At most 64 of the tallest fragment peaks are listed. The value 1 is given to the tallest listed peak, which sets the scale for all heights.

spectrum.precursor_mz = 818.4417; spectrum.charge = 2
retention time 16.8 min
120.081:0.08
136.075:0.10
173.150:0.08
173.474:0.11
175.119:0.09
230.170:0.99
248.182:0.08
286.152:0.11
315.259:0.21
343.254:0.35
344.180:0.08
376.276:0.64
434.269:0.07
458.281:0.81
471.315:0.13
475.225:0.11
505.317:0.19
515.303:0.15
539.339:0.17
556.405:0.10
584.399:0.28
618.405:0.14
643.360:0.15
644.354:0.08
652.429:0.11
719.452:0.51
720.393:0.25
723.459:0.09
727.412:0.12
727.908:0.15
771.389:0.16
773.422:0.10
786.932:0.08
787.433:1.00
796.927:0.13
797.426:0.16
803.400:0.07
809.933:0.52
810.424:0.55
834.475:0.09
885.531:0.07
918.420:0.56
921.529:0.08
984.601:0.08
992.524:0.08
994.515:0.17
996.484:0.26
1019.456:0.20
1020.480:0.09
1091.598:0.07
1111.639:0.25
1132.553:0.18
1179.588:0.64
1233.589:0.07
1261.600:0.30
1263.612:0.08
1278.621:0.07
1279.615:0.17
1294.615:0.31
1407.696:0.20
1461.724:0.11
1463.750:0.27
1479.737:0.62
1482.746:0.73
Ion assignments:
* 376.276 = y1
* 505.317 = y2
* 618.405 = y3
* 719.452 = y4
* 343.254 = b1
* 458.281 = b2
* 515.303 = b3
* 643.360 = b4
* 803.400 = b5
* 315.259 = a1
* 809.933 = p-NH3 2+
* 344.180 = TLE internal
* 230.170 = tag ion
Putative peptide: (+229.16)-LDGQC(+57.02)NTLEK(+229.16)
Confidence in the match: 0.99
PTMs: a TMT 6/10/11-plex tag on the N-terminus, carbamidomethylation on C5 and a TMT 6/10/11-plex tag on K10 | Precursor error: -0.9 ppm | Observed mass: 1634.869 Da

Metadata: The biological source of the sample is Chlamydomonas reinhardtii. Conditions of this sample: material: extracellular vesicles from culture medium. The protease used was trypsin. The measurements used Orbitrap Fusion as the mass spectrometer and HCD for fragmentation.